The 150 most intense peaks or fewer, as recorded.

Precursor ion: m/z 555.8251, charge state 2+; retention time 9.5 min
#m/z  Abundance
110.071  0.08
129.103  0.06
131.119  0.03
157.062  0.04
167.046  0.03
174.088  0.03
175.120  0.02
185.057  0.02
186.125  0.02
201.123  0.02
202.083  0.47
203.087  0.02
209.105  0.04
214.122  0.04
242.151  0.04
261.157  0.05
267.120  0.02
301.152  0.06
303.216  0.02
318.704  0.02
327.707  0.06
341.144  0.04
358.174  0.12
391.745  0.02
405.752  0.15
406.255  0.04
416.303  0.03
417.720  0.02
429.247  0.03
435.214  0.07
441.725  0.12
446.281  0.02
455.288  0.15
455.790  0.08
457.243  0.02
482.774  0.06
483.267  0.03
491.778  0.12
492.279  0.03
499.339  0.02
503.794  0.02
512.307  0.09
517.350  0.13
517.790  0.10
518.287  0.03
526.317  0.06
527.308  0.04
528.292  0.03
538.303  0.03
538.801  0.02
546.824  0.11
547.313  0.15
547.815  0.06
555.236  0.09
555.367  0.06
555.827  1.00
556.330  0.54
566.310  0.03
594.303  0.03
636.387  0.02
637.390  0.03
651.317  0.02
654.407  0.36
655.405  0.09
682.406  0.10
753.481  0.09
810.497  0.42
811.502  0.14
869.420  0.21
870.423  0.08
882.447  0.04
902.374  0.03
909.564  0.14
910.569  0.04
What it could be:
  SNVGVHTLRK: secure
Chemical formula: C47H83N17O14 | Theoretical neutral mass: 1109.6305 Da | Error: +4.6 ppm | Bonds covered: 9 of 9 | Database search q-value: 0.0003 | Peptide ends: one end was not made by the enzyme
Fragment assignments: 110.07 -> immonium H | 129.10 -> y1-H2O | 174.09 -> a2 | 185.06 -> b2-NH3 | 186.13 -> internal-NV-CO | 202.08 -> b2 | 203.09 -> b2 isotope | 214.12 -> internal-NV | 301.15 -> b3 | 303.22 -> y2 | 318.70 -> y5-H2O²⁺ | 327.71 -> y5²⁺ | 341.14 -> b4-NH3 | 358.17 -> b4 | 405.75 -> y7²⁺ | 406.26 -> y7²⁺ isotope | 416.30 -> y3 | 429.25 -> a5 | 446.28 -> y8-H2O²⁺ | 455.29 -> y8²⁺ | 455.79 -> y8²⁺ isotope | 457.24 -> b5 | 482.77 -> b9²⁺ | 499.34 -> y4-H2O | 503.79 -> y9-NH3²⁺ | 512.31 -> y9²⁺ | 517.35 -> y4 | 546.82 -> precursor-H2O²⁺ | 547.31 -> precursor-NH3²⁺ | 547.82 -> precursor-NH3²⁺ isotope | 555.83 -> precursor²⁺ | 556.33 -> precursor²⁺ isotope | 566.31 -> a6 | 594.30 -> b6 | 637.39 -> y5-NH3 | 654.41 -> y5 | 655.41 -> y5 isotope | 753.48 -> y6 | 810.50 -> y7 | 811.50 -> y7 isotope | 909.56 -> y8 | 910.57 -> y8 isotope

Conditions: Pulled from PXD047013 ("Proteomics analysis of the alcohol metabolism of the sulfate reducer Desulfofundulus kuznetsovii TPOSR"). The sample analysed here came from Desulfofundulus sp. TPOSR. Sample conditions: strain: TPOSR (DSM 110707); genome: GCF_011393055.1; material: cells; treatment: lactate (20 mM) as electron donor; time: mid-exponential phase. Digest: trypsin. Fragmentation was carried out by HCD, with Orbitrap Exploris 480 as the instrument.